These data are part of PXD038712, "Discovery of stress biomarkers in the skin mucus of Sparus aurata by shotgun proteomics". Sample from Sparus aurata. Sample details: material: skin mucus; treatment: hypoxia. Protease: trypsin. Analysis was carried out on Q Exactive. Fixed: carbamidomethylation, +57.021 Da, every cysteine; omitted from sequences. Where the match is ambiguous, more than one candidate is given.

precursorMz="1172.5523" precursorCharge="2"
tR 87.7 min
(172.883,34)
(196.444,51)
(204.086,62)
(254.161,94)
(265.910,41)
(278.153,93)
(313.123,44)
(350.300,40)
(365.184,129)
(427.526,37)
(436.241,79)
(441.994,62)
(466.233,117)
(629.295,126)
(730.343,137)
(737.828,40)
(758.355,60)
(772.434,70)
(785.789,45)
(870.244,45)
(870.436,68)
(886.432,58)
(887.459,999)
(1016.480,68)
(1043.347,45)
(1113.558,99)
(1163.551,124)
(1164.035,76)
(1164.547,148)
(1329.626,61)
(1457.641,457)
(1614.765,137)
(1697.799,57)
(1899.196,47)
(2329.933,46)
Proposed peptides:
  RPELYLDPESEEGVTYTSMK (prob. 99%)
PTMs: none
Explained intensity: 80%
Backbone bonds with an ion: 12 of 19
Species: Sparus aurata
Precursor neutral mass: 2343.090 Da
Explained peaks:
- 278.153: y_2 +MK
- 365.184: y_3 +S
- 466.233: y_4 +T
- 629.295: y_5 +Y
- 730.343: y_6 +T
- 886.432: y_8 +GV
- 1457.641: y_13
- 254.161: b_2 +RP
- 772.434: b_6
- 887.459: b_7 +D
- 1113.558: b_9 +PE
- 1329.626: b_11 +SE
- 758.355: b_13++ +EG
- 1614.765: b_14 +V
- 870.436: b_7-NH3
- 1697.799: b_15-H2O
- 1163.551: precursor-H2O++
- 1164.035: precursor-NH3++
- 1164.547: precursor-NH3++ M+1